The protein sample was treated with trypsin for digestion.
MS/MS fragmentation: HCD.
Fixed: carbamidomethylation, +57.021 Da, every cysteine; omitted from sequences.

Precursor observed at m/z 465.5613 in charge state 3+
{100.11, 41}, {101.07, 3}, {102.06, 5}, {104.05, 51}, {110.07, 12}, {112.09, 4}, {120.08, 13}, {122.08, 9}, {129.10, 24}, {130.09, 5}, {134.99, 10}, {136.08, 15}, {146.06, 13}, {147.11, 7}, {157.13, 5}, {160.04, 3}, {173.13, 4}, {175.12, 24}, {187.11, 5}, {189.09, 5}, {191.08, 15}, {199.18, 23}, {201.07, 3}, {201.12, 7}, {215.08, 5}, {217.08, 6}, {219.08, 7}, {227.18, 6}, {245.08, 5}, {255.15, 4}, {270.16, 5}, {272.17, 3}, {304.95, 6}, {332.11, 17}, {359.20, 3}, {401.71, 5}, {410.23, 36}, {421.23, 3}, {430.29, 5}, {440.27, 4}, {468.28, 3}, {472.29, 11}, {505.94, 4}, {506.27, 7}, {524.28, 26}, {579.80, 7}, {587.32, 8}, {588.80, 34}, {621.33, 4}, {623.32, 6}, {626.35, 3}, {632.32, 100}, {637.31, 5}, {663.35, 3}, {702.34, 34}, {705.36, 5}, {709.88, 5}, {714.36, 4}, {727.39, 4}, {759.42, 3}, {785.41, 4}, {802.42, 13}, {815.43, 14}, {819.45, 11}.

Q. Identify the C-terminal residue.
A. It is arginine (R).

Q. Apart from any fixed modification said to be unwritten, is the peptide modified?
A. None to report.

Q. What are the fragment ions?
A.
175.12 → y1
430.29 → y3
819.45 → y6
410.23 → y6++
524.28 → y8++
588.80 → y9++
632.32 → y10++
219.08 → b2
705.36 → y5-NH3
802.42 → y6-NH3
401.71 → y6-NH3++
579.80 → y9-H2O++
623.32 → y10-H2O++
201.07 → b2-H2O
191.08 → a2
189.09 → SE-CO internal
217.08 → SE internal
245.08 → ED internal
332.11 → SED internal
102.06 → immonium E
104.05 → immonium M
112.09 → immonium R-NH3
136.08 → immonium Y

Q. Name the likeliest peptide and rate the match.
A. MSEDLPYEVRR (99%)

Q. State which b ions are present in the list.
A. b2.

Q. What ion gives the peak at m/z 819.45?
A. mz=819.45; ion=y6; description=the last 6 residues (PYEVRR), charge 1+